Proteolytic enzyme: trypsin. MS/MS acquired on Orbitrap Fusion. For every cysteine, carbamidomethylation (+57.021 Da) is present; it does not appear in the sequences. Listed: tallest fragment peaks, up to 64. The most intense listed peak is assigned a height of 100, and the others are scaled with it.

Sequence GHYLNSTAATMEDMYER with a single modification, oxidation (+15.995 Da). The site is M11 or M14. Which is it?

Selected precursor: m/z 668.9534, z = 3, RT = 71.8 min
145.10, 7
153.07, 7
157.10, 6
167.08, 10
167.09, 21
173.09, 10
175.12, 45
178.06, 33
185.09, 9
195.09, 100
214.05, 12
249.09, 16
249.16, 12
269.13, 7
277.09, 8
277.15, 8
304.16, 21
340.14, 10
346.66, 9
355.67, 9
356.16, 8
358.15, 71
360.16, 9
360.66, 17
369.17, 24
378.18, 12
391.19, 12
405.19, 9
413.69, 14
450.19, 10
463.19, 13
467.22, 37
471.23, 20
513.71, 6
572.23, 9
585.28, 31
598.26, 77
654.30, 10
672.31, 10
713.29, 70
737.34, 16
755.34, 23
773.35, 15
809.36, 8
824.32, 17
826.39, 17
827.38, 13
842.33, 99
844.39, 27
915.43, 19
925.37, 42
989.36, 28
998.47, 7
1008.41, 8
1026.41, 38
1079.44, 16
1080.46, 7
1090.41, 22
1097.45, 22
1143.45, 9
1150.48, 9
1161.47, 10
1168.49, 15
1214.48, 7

Ion(s) y4 at 598.26 and y5 at 713.29: match for M11, no match for M14. GHYLNSTAATM[+15.9949]EDMYER, with M11 as the site.

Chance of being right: 99%
Peak labels: int(TA-CO) = 145.10; a2 = 167.09; int(TA) = 173.09; y1 = 175.12; b2 = 195.09; int(TM[+15.9949]) = 249.09; int(YL-CO) = 249.16; int(M[+15.9949]E) = 277.09; int(YL) = 277.15; y2 = 304.16; b3-H2O = 340.14; b3 = 358.15; b7-H2O²⁺ = 378.18; b8-H2O²⁺ = 413.69; y3-NH3 = 450.19; y3 = 467.22; b4 = 471.23; y9-H2O²⁺ = 572.23; b5 = 585.28; y4 = 598.26; b6-H2O = 654.30; b6 = 672.31; y5 = 713.29; b7-H2O = 755.34; b7 = 773.35; y6-H2O = 824.32; b8-H2O = 826.39; y6 = 842.33; b8 = 844.39; b9 = 915.43; y7-CH4SO = 925.37; y7 = 989.36; b10-H2O = 998.47; y8-CH4SO = 1026.41; y8 = 1090.41; y9-CH4SO = 1097.45; y9-H2O = 1143.45; y10-CH4SO = 1168.49; y10-H2O = 1214.48